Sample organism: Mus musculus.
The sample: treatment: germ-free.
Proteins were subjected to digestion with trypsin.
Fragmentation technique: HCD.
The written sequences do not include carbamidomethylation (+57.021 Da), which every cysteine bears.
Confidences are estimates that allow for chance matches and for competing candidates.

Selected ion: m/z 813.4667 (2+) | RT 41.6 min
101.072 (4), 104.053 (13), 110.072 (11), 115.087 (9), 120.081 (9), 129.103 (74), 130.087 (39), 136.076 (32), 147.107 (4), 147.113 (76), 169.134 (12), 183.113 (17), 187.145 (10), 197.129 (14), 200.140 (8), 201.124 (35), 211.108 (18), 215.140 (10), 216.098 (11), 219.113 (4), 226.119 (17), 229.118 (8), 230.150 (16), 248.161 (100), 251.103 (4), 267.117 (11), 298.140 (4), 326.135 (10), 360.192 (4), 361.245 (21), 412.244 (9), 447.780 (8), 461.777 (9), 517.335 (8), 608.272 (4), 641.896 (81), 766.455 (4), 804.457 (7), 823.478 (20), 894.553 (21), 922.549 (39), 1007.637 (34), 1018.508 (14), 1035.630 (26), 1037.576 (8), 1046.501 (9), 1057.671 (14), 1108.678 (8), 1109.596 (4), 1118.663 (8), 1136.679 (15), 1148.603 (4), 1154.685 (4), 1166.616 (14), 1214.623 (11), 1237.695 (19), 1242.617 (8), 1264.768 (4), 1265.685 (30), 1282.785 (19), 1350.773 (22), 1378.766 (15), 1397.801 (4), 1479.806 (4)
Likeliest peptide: EVDPQGLRTIGVITK, probability 99%
Mods: none | Theoretical neutral mass: 1624.9148 Da | Precursor error: +2.5 ppm | Explained intensity: 63% | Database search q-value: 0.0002 | Measured neutral mass: 1624.919 Da | Order taken from the database: E1-V2, P4-Q5, G6-I10
Peak assignments:
mz,ion
101.072,imm. Q
129.103,y(1)-H2O
130.087,y(1)-NH3
147.113,y(1)
187.145,internal TI-CO
197.129,internal TI-H2O
201.124,a(2)
211.108,b(2)-H2O
215.140,internal TI
226.119,internal PQ
229.118,b(2)
230.150,y(2)-H2O
248.161,y(2)
326.135,b(3)-H2O
361.245,y(3)
517.335,y(5)
608.272,b(6)-H2O
641.896,y(12)++
804.457,parent-H2O++
1057.671,y(10)
1109.596,b(10)
1148.603,b(11)-H2O
1166.616,b(11)
1237.695,a(12)
1264.768,y(12)-H2O
1265.685,b(12)
1282.785,y(12)
1350.773,a(13)
1378.766,b(13)
1397.801,y(13)
1479.806,b(14)